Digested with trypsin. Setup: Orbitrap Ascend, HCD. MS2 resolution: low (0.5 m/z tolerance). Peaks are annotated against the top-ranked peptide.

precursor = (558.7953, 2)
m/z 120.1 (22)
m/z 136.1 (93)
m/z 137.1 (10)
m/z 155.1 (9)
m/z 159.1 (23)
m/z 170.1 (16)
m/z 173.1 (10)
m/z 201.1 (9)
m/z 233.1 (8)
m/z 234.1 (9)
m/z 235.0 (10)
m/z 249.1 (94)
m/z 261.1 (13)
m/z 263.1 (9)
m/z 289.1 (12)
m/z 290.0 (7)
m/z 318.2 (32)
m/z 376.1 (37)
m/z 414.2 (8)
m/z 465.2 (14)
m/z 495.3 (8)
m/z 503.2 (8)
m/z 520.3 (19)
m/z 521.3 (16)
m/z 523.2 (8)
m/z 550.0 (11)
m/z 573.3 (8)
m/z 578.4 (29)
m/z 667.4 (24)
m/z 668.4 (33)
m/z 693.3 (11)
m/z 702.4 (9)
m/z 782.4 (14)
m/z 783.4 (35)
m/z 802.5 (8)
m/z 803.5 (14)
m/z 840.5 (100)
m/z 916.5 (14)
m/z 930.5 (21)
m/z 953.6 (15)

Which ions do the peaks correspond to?
y1 +K(+8.01) 155.1
y2 +Y 318.2
y3 +F 465.2
y4 +L 578.4
y5 +D 693.3
y6 +F 840.5
y7 +I 953.6
a2 249.1
precursor-H2O²⁺ 550.0
F immonium 120.1

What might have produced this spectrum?
YIFDLFYK(+8.01) [very strong, 99%]

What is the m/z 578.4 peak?
At m/z 578.4: y4, corresponding to the last 4 residues (LFYK), charge 1+.

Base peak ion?
Assignment for m/z 840.5: y6, i.e. the last 6 residues (FDLFYK), charge 1+.

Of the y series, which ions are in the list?
y1, y2, y3, y4, y5, y6 and y7.

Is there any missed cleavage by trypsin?
No missed cleavages.